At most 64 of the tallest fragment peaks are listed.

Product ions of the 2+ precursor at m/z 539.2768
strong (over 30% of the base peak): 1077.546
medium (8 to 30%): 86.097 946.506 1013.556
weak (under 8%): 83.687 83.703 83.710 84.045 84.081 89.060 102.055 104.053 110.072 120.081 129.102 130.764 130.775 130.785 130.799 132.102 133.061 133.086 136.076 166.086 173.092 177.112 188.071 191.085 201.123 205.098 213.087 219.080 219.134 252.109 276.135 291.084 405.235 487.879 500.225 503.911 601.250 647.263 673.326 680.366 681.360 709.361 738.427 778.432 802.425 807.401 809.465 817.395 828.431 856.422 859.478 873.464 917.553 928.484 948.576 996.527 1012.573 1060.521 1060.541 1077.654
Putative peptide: M[Oxidation]AAERVKAW
Posterior probability: 90%
Modifications: oxidation on M1; Molecular formula: C47H76N14O13S; Measured neutral mass: 1076.539 Da; Residues the ladder does not order: M1-A2, A3-K7
Peak assignments:
84.045  imm E-H2O
84.081  imm K-NH3
102.055  imm E
104.053  imm M
191.085  a2
205.098  y1
219.080  b2
276.135  y2
738.427  b7-CH4SO
802.425  b7
809.465  b8-CH4SO
859.478  y7
873.464  b8
1077.546  parent

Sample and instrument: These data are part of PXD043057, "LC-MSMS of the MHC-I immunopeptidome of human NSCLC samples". The sample was taken from Homo sapiens. Experimental condition: material: lung tumor tissue; clinical group: non-small cell lung carcinoma; extract: MHC class I immunoprecipitation (W6/32), eluted peptides. The samples were not digested with a protease. Instrument = orbitrap.